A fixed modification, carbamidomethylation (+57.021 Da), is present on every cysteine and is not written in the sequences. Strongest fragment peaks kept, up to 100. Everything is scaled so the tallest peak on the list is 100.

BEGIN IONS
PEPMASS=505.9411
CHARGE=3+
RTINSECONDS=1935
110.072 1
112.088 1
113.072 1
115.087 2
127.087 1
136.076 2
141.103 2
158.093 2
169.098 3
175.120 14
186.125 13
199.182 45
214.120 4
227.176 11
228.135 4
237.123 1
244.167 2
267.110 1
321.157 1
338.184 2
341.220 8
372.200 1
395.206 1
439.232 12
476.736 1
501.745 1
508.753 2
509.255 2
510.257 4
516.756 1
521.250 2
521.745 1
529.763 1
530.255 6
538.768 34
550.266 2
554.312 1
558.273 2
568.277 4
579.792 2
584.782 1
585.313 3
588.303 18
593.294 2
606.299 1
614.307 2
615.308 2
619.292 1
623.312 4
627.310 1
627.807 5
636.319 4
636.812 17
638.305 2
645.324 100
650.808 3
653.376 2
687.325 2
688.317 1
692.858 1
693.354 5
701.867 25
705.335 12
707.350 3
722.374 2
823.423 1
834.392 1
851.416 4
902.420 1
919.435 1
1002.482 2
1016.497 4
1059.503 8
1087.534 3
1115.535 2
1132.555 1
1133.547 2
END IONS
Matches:
* ILNVGGTRHETYR - weak, 50%
* IINVGGTRHETYR - weak, 50%
I/L variants: identical fragment masses.
Annotation (first sequence): 175.120: y1; 338.184: y2; 439.232: y3; 568.277: y4; 705.335: y5; 510.257: y8(2+); 538.768: y9(2+); 588.303: y10(2+); 645.324: y11(2+); 701.867: y12(2+); 227.176: b2; 341.220: b3; 158.093: y1-NH3; 321.157: y2-NH3; 550.266: y4-H2O; 687.325: y5-H2O; 1002.482: y8-NH3; 501.745: y8-NH3(2+); 1059.503: y9-NH3; 529.763: y9-H2O(2+); 530.255: y9-NH3(2+); 579.792: y10-NH3(2+); 636.319: y11-H2O(2+); 636.812: y11-NH3(2+); 692.858: y12-H2O(2+); 693.354: y12-NH3(2+); 199.182: a2; 186.125: int(NV-CO); 214.120: int(NV); 228.135: int(LN); 267.110: int(HE); 372.200: int(GGTR); 110.072: Imm-H; 112.088: Imm-R-NH3; 136.076: Imm-Y

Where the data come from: Sample organism: Homo sapiens. Dissociation method: HCD.